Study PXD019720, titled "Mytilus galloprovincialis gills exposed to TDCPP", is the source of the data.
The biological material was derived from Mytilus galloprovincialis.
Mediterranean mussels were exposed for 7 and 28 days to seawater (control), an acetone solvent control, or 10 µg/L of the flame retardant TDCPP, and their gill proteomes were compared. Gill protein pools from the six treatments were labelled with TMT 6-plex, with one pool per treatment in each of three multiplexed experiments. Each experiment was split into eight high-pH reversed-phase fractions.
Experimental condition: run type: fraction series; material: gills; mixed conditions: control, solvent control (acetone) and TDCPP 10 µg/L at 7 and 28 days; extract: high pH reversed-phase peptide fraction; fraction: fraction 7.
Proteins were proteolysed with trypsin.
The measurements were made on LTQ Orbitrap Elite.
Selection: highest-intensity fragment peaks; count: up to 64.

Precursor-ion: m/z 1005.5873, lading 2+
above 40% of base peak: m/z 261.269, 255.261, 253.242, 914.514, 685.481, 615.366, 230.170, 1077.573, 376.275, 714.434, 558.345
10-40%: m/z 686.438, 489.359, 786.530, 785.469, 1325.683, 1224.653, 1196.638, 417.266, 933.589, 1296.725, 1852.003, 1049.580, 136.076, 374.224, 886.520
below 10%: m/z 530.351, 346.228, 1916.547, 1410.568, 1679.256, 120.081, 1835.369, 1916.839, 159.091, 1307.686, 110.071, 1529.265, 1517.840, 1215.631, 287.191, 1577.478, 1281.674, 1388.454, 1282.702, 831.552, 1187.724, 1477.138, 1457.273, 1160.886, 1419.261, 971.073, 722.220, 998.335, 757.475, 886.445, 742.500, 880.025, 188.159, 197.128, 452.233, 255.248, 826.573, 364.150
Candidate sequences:
1. [TMT6plex]-GSALGVAEYFTPVLK[TMT6plex] (0.99)
Mods: a TMT 6/10/11-plex tag on the N-terminus and a TMT 6/10/11-plex tag on K15
Calculated monoisotopic mass: 2009.1603 Da
Intensity explained: 59%
Bonds covered: 12 of 14
Protein match: Ubiquitin-like-conjugating enzyme ATG3 (MGAL_10B008889, A0A8B6HFH4)
Location: 10-24
Neutral mass: 2009.160 Da
Order not shown by the fragments: A3-L4, P12-V13
Fragment annotation: 120.081: imm F, 136.076: imm Y, 197.128: internal PV, 230.170: cleaved tag, 287.191: b1, 346.228: a2, 364.150: internal AEY, 374.224: b2, 376.275: y1, 417.266: a3, 489.359: y2, 530.351: a4, 558.345: b4, 615.366: b5, 685.481: y4, 686.438: a6, 714.434: b6, 757.475: a7, 785.469: b7, 786.530: y5, 886.520: a8, 914.514: b8, 933.589: y6, 1049.580: a9, 1077.573: b9, 1224.653: b10, 1307.686: b11-H2O, 1325.683: b11